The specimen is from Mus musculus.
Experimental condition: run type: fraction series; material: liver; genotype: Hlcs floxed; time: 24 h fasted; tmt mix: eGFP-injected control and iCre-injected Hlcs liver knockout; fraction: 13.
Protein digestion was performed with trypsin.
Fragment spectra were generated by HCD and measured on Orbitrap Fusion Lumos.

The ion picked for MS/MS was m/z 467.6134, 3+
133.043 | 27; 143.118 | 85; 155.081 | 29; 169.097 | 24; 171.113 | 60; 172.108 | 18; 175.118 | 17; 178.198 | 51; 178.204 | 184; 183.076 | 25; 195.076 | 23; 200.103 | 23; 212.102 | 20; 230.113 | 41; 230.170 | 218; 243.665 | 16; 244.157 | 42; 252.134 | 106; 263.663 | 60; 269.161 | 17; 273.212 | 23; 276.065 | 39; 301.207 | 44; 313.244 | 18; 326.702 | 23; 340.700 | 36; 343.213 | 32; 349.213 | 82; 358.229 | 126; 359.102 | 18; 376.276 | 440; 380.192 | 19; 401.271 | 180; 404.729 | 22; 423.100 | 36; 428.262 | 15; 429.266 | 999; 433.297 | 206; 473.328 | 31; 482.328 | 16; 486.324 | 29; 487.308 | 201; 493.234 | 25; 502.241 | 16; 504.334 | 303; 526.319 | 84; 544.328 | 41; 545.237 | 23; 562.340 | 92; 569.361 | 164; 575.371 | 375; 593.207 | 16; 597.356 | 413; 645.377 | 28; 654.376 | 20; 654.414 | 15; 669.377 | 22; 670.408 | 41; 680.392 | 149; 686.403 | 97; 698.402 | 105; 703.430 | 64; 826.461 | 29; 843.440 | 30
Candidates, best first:
1. [TMT6plex]-AGAPATQAQK[TMT6plex] (confidence 99%)
Molecular formula: C55[13C]8H107N15[15N]2O18
Explained intensity: 72%
Cleavages seen: 9 of 9
Source protein: Treacle protein (Tcof1, O08784)
Position in protein: 738-747
Order taken from the database: none
Peak labels: 376.276 y1 | 504.334 y2 | 575.371 y3 | 703.430 y4 | 301.207 b1 | 358.229 b2 | 429.266 b3 | 526.319 b4 | 597.356 b5 | 698.402 b6 | 826.461 b7 | 486.324 y2-H2O | 487.308 y2-NH3 | 244.157 y2-NH3²⁺ | 686.403 y4-NH3 | 680.392 b6-H2O | 273.212 a1 | 401.271 a3 | 569.361 a5 | 670.408 a6 | 169.097 int AP | 172.108 int QA-CO | 200.103 int QA | 212.102 int TQ-H2O | 230.113 int TQ | 230.170 whole tag